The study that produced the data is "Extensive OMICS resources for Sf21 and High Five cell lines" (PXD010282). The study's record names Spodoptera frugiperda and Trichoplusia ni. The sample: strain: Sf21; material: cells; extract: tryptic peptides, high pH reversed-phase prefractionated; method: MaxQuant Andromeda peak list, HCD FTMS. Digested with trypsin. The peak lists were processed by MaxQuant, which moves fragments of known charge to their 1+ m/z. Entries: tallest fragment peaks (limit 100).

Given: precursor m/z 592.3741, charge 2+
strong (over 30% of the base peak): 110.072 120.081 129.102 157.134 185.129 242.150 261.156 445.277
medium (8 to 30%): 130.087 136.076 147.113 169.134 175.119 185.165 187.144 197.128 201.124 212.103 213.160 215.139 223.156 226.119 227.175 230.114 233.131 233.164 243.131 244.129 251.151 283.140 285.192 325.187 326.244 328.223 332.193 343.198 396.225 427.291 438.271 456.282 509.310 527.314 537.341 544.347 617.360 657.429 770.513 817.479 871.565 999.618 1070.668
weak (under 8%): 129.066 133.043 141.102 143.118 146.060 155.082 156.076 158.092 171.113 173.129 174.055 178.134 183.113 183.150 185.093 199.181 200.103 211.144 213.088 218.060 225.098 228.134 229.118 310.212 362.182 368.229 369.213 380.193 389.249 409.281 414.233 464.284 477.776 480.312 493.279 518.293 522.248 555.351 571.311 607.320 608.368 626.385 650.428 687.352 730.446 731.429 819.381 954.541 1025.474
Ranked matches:
1. LAGATLLVLANK (secure, 99%)
Mods: none
Calculated mass: 1182.7336 Da
Precursor mass error: +0.0 ppm
Share of listed intensity explained: 46%
Backbone bonds with an ion: 11 of 11
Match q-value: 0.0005
Measured neutral mass: 1182.734 Da
Residues the ladder does not order: none
Annotation: 147.113 -> y1, 261.156 -> y2, 332.193 -> y3, 445.277 -> y4, 544.347 -> y5, 657.429 -> y6, 770.513 -> y7, 871.565 -> y8, 999.618 -> y10, 1070.668 -> y11, 185.129 -> b2, 242.150 -> b3, 414.233 -> b5, 527.314 -> b6, 129.102 -> y1-H2O, 130.087 -> y1-NH3, 244.129 -> y2-NH3, 396.225 -> b5-H2O, 509.310 -> b6-H2O, 157.134 -> a2, 200.103 -> int. AGA, 212.103 -> int. GAT-H2O, 230.114 -> int. GAT, 310.212 -> int. TLL-H2O, 326.244 -> int. LLV, 328.223 -> int. TLL, 343.198 -> int. GATL, 427.291 -> int. TLLV